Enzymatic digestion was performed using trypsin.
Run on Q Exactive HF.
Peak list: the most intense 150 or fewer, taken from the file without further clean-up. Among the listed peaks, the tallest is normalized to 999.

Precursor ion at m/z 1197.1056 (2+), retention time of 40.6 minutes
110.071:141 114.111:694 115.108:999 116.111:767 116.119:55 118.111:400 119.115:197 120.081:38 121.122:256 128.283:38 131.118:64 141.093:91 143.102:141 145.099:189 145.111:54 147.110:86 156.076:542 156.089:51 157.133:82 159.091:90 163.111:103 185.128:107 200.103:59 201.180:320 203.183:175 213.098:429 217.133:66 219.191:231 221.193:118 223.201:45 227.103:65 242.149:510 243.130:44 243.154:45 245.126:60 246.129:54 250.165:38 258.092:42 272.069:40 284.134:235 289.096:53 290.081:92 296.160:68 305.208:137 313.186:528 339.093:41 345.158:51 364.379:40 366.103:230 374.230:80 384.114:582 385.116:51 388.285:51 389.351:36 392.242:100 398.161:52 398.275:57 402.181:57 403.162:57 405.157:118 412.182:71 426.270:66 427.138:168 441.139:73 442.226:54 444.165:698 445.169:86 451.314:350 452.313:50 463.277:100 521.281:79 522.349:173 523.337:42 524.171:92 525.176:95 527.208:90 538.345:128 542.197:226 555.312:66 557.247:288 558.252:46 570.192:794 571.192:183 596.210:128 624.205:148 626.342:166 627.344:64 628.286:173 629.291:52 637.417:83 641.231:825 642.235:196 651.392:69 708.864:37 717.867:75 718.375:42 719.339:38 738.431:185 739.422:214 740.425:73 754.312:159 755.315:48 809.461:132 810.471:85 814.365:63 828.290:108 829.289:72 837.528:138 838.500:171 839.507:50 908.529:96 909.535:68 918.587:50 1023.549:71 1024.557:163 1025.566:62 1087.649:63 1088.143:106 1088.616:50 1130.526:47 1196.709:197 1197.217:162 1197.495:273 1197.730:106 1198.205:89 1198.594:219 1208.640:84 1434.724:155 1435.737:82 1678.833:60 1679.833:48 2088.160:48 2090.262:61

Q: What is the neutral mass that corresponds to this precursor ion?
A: The neutral mass is 2392.197 Da, from (m/z − 1.00728) × 2.

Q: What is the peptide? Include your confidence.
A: LQAIEC[+57.0215]PFPEGQDVASEAK[+304.2054]
ID confidence: 99%

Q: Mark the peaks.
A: {"115.108": "tag reporter", "116.111": "tag reporter", "114.111": "tag reporter", "313.186": "b3", "242.149": "b2", "118.111": "tag reporter", "451.314": "y1", "121.122": "tag reporter", "119.115": "tag reporter", "738.431": "y4", "522.349": "y2", "1434.724": "y11", "305.208": "cleaved tag", "809.461": "y5", "908.529": "y6", "810.471": "y5 isotope", "1208.640": "y9", "1435.737": "y11 isotope", "717.867": "y11²⁺", "1023.549": "y7", "651.392": "y3", "296.160": "b3-NH3", "909.535": "y6 isotope", "555.312": "b5", "426.270": "b4", "1678.833": "y13", "398.275": "a4", "116.119": "tag reporter", "452.313": "y1 isotope", "1679.833": "y13 isotope", "243.154": "b2 isotope", "718.375": "y11²⁺ isotope", "708.864": "y11-H2O²⁺"}

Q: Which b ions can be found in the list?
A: b2, b3, b4 and b5.

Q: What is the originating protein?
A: Alpha glucosidase (glu, Q9NFY8), residues 26 to 44 (other genes whose proteins hold it: 1).